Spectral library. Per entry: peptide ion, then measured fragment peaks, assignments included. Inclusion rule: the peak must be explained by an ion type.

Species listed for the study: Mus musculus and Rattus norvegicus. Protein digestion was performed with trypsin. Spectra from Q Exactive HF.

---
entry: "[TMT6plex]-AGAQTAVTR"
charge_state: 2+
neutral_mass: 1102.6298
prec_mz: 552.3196
mz_array: [112.086,157.108,158.091,175.118,201.122,230.168,259.139,301.205,358.226,401.268,429.263,529.327,557.320,630.375,658.367,729.406,803.433]
intensity_array: [0.116,0.389,0.129,0.702,0.070,1.000,0.089,0.301,0.133,0.301,0.502,0.138,0.581,0.103,0.116,0.373,0.302]
ion: ["immonium R-NH3","y1-H2O","y1-NH3","y1","int(VT)","cleaved tag","y2-NH3","b1","b2","a3","b3","a4","b4","a5","b5","b6","y8"]
Estimated confidence: near certain

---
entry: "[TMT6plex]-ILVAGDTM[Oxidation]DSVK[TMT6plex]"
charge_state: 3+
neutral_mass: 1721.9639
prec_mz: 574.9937
mz_array: [199.070,217.080,230.169,244.091,249.088,256.091,263.068,274.102,315.257,332.089,343.252,350.099,359.245,364.114,376.273,428.340,456.335,475.342,527.409,544.362,555.403,562.373,598.445,626.440,659.389,660.378,677.399,683.460,760.435,798.488,824.433,881.525,899.538]
intensity_array: [0.116,0.015,1.000,0.066,0.014,0.065,0.069,0.018,0.213,0.020,0.486,0.016,0.020,0.020,0.915,0.078,0.521,0.456,0.053,0.014,0.554,0.378,0.017,0.288,0.061,0.044,0.447,0.160,0.023,0.411,0.042,0.129,0.125]
ion: ["int(DT-H2O)","int(DT)","cleaved tag","int(AGD)","int(TM[Oxidation])","int(GDT-H2O)","int(M[Oxidation]D)","int(GDT)","a1","int(M[Oxidation]DS-H2O)","b1","int(M[Oxidation]DS)","y1-NH3","int(DTM[Oxidation])","y1","a2","b2","y2","a3","y3-H2O","b3","y3","a4","b4","y4-H2O","y4-NH3","y4","b5","y5-CH4SO","b6","y5","b7-H2O","b7"]
Estimated confidence: near certain

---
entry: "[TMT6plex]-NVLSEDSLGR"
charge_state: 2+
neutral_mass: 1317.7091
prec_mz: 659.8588
mz_array: [112.086,158.092,175.118,215.112,230.169,316.216,344.211,345.221,415.283,432.253,443.279,556.362,876.440,887.461,974.497]
intensity_array: [0.020,0.102,0.121,0.018,1.000,0.069,0.151,0.014,0.023,0.142,0.050,0.044,0.018,0.078,0.049]
ion: ["immonium R-NH3","y1-NH3","y1","y2-NH3","cleaved tag","a1","b1","y3","a2","y4","b2","b3","y8","b6","b7"]
Estimated confidence: near certain